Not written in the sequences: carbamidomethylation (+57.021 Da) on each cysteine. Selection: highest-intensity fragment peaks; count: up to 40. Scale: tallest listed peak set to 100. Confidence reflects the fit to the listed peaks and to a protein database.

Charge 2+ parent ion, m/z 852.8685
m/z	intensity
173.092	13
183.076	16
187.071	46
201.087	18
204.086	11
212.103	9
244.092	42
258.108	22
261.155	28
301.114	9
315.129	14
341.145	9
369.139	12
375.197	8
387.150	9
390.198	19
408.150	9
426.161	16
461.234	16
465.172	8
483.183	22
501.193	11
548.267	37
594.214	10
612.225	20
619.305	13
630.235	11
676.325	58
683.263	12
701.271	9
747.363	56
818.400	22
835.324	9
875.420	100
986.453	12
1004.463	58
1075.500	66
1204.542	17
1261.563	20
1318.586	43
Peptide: EAGEGGEAEGAAGASAEGGK
Assignment confidence: 0.99
Lower-ranked matches: none
Elemental formula: C66H105N21O32; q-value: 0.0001; Species: Bos taurus; Precursor neutral mass: 1703.722 Da; Order taken from the database: E1-A2, G18-K20
Identified fragments:
y_3	261.16
y_4	390.20
y_5	461.23
y_6	548.27
y_7	619.31
y_8	676.33
y_9	747.36
y_10	818.40
y_11	875.42
y_12	1004.46
y_13	1075.50
y_14	1204.54
y_15	1261.56
y_16	1318.59
b_2	201.09
b_3	258.11
b_4	387.15
b_6	501.19
b_7	630.24
b_8	701.27
y_12-H2O	986.45
b_2-H2O	183.08
b_4-H2O	369.14
b_5-H2O	426.16
b_6-H2O	483.18
b_7-H2O	612.23
b_8-H2O	683.26
a_2	173.09
int GE	187.07
int GEG	244.09
int GEGG	301.11
int AGEG	315.13

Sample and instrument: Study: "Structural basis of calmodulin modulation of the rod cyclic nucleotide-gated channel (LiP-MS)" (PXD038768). The sample material stems from Bos taurus. Conditions of this sample: material: rod outer segment membranes. Protein cleavage by trypsin. The measurements used Orbitrap Exploris 480 as the mass spectrometer and HCD for fragmentation.